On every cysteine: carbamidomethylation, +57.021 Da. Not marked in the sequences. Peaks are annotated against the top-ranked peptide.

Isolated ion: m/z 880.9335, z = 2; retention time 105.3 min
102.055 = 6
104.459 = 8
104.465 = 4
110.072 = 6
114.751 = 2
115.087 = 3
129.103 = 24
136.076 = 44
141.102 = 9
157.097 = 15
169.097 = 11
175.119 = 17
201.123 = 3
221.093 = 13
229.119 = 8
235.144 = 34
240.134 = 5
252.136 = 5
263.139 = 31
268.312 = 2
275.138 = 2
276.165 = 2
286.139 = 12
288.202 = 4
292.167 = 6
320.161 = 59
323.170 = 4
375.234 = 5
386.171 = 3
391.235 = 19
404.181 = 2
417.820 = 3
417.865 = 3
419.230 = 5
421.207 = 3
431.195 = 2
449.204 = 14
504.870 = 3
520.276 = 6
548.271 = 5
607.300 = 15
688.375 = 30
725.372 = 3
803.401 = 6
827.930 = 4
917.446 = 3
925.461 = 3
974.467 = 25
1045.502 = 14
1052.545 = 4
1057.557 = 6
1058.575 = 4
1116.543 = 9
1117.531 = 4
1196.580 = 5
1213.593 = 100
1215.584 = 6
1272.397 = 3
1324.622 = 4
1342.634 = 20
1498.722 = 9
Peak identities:
  175.119 y1
  288.202 y2
  375.234 y3
  688.375 y6
  803.401 y7
  917.446 y8
  974.467 y9
  1045.502 y10
  1116.543 y11
  1213.593 y12
  607.300 y12++
  1342.634 y13
  1498.722 y15
  263.139 b2
  320.161 b3
  419.230 b4
  548.271 b5
  1324.622 y13-H2O
  235.144 a2
  292.167 a3
  391.235 a4
  520.276 a5
  129.103 internal GV-CO
  141.102 internal PA-CO
  157.097 internal GV
  169.097 internal PA
  201.123 internal SL
  221.093 internal YG
  229.119 internal VE
  240.134 internal PAA
  286.139 internal GVE
  449.204 internal YGVE
  102.055 imm(E)
  136.076 imm(Y)
First choice: VYGVEPAAGNDGQQSLR (prob. 0.99)
Modified residues: none; Chemical formula: C74H117N23O27; Calculated monoisotopic mass: 1759.8489 Da; Precursor mass error: +2.0 ppm; Intensity explained: 85%; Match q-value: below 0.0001; Protein's organism: Bordetella bronchiseptica; Observed mass: 1759.852 Da

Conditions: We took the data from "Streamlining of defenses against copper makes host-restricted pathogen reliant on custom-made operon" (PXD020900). Derived from Bordetella bronchiseptica. Enzymatic digestion was performed using trypsin. Instrument used: Q Exactive.